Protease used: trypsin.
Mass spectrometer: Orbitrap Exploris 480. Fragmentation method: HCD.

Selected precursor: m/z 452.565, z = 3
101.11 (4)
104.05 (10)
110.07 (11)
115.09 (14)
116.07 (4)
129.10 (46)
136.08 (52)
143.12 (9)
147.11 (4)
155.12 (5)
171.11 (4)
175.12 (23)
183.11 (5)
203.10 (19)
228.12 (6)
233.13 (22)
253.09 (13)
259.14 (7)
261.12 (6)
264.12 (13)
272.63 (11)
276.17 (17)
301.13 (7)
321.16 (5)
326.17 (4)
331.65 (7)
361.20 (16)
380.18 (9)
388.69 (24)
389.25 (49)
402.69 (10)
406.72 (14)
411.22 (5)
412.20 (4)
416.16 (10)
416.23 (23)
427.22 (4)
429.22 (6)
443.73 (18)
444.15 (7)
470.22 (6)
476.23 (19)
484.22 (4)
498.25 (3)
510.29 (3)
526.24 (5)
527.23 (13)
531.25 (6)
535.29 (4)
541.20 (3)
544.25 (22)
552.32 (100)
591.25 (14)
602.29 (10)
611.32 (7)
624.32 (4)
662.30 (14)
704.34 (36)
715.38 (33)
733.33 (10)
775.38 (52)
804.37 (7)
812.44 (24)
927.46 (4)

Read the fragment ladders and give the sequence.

Precursor (3+) at m/z 452.565: neutral mass 1354.673 Da.

With water plus a proton (19.018) as the starting point, the y ladder from the C-terminus reads:
y1 175.12: +156.10 = R
y2 276.17: +101.05 = T
y3 389.25: +113.08 = L/I
y4 552.32: +163.07 = Y
y5 715.38: +163.06 = Y
y6 812.44: +97.06 = P
y7 927.46: +115.02 = D
From the last y ion up to MH+: 428.22 = an unread stretch

b series, read from the N-terminus, beginning at a proton (1.007):
b? 429.22: +428.21 = an unread stretch
b? 544.25: +115.03 = D
b? 804.37: +260.12 = a mass that would fit L/I + M(+15.99), or P + Y

What the steps support is (428.21 Da)DPYYLTR; they leave the rest open. I and L are not distinguished.

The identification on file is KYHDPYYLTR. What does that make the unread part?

KYH weighs 428.217, for the gap of 428.21.
The whole peptide comes to 1354.667 Da, against 1354.673 measured.

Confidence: 99%
Fragment ions:
y_1+	175.12
y_2+	276.17
y_3+	389.25
y_4+	552.32
y_5+	715.38
y_6+	812.44
y_6++	406.72
y_7+	927.46
b_3+	429.22
b_4+	544.25
b_4++	272.63
b_5++	321.16
b_6+	804.37
b_6++	402.69
b_7++	484.22
y_2-NH3+	259.14
y_4-NH3+	535.29
b_3-H2O+	411.22
b_3-NH3+	412.20
b_4-H2O+	526.24
b_4-NH3+	527.23
b_4-NH3++	264.12
a_1+	101.11
int PY-CO	233.13
int HD	253.09
int PY	261.12
int YH	301.13
int YHD	416.16
immonium H	110.07
immonium Y	136.08